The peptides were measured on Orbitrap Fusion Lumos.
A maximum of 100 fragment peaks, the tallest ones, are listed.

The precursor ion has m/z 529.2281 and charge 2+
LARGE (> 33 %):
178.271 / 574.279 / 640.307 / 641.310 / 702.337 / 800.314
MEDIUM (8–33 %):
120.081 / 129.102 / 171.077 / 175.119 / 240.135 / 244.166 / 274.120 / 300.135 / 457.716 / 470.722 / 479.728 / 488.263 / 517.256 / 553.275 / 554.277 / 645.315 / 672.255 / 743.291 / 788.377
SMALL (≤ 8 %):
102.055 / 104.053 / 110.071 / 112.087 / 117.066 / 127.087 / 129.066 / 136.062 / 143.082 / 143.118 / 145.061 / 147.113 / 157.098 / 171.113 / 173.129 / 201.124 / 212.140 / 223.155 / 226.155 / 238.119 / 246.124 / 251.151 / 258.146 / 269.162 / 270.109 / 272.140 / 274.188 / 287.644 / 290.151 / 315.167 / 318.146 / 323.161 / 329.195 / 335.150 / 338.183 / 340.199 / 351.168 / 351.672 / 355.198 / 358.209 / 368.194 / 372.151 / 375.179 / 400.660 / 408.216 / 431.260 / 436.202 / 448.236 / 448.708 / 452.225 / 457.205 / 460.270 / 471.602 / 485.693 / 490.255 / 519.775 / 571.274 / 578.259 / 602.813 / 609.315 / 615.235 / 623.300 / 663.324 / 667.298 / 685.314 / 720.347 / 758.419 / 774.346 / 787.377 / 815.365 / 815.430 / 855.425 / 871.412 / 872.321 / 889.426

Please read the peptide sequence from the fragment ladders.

Precursor record: m/z 529.2281 | charge 2+ | neutral mass 1056.442 Da.

y ions read from the C-terminal end; the starting point is water plus a proton (19.018):
y1 175.119: +156.101 = R
y2 335.150: +160.031 = C(+57.02)
y3 448.236: +113.086 = L/I
y4 615.235: +166.999 = S(+79.97)
y5 672.255: +57.020 = G
y6 743.291: +71.036 = A
y7 800.314: +57.023 = G
Delta mass, final y ion to intact peptide (MH+): 257.13 = a gap, perhaps A + W, or E + K, or R + T

b-ion ladder, read starting at the N-terminus, from a single proton (1.007):
b2 145.061: +144.054 = a gap, perhaps G + S
b3 258.146: +113.085 = L/I
b4 315.167: +57.021 = G

Combined: {144.054}LGAGS(+79.97)LC(+57.02)R. These steps give only the mass of each gap. Leu and Ile weigh the same, so both are written L.

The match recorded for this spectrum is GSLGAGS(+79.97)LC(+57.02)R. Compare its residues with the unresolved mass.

144.054: GS, 144.053 by calculation
Whole peptide: calculated 1056.442 Da, measured 1056.442.

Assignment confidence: near certain
Peaks accounted for: 112.09 = immonium R-17, 117.07 = a2, 145.06 = b2, 175.12 = y1, 240.14 = b3-18, 258.15 = b3, 287.64 = y5-98(2+), 315.17 = b4, 323.16 = y6-98(2+), 335.15 = y2, 351.67 = y7-98(2+), 368.19 = b5-18, 372.15 = y6(2+), 400.66 = y7(2+), 408.22 = y8-98(2+), 448.24 = y3, 457.21 = y8(2+), 517.26 = y4-98, 574.28 = y5-98, 615.24 = y4, 645.32 = y6-98, 672.26 = y5, 702.34 = y7-98, 743.29 = y6, 800.31 = y7